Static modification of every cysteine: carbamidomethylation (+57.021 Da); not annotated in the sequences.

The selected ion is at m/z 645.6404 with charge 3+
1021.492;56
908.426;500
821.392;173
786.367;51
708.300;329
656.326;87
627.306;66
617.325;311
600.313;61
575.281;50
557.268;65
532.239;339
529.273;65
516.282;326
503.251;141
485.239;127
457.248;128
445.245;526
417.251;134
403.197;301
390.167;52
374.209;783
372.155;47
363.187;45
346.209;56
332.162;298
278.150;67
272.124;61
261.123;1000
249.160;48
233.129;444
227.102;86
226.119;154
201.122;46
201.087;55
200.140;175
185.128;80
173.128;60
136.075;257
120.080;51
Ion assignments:
mz,ion
200.140,a2
363.187,y3
656.326,b6
708.300,y6
821.392,y7
908.426,y8
1021.492,y9
Putative peptide: NLEEAVEELSLTDESEK - 90%
Mods: none
Chemical formula: C80H131N19O36
Organism: Trichoplusia ni

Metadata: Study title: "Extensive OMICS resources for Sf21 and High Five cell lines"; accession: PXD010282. Species listed for the study: Spodoptera frugiperda and Trichoplusia ni. The sample: strain: High Five; material: cells; extract: tryptic peptides, high pH reversed-phase prefractionated; method: MaxQuant Andromeda peak list, HCD FTMS. Digested with trypsin. Fragments with a clear isotope pattern were recalculated as singly charged ions.